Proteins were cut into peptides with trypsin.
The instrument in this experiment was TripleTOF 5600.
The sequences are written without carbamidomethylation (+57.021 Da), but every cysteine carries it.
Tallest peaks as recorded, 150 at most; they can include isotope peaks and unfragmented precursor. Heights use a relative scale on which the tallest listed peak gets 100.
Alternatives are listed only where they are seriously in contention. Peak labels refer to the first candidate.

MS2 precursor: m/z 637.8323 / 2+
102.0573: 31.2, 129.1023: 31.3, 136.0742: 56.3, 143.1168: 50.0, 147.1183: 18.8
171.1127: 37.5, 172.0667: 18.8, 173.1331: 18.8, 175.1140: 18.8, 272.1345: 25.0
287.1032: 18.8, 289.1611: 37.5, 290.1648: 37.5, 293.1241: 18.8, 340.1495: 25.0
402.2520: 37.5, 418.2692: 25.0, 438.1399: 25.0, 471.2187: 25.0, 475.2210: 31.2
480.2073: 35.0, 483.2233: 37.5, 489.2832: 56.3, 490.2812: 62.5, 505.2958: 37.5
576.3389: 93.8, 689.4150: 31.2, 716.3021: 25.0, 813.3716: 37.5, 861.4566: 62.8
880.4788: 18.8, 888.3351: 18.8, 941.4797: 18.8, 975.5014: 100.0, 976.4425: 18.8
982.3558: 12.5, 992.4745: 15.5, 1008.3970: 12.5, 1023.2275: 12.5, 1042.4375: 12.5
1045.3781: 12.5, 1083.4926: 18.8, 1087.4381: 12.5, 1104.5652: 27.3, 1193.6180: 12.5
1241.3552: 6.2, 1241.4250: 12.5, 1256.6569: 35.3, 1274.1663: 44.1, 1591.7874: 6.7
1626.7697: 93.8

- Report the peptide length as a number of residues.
  The peptide has 13 residues.

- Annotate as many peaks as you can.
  {"129.1023": "y1-H2O", "143.1168": "a2", "171.1127": "b2", "418.2692": "y4", "471.2187": "b5", "505.2958": "y5", "576.3389": "y6", "689.4150": "y7", "861.4566": "y9", "975.5014": "y10", "1104.5652": "y11"}

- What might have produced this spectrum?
  GLENGDIASSAIK (0.99)

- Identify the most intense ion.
  That peak, m/z 975.5014, is y10: the last 10 residues (NGDIASSAIK), charge 1+.

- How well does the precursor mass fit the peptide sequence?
  Referenced to the computed m/z of 637.8330, the error is -1.1 ppm.

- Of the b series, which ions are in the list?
  b2 and b5.

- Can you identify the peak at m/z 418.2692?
  The ion y4 accounts for m/z 418.2692: the last 4 residues (SAIK), charge 1+.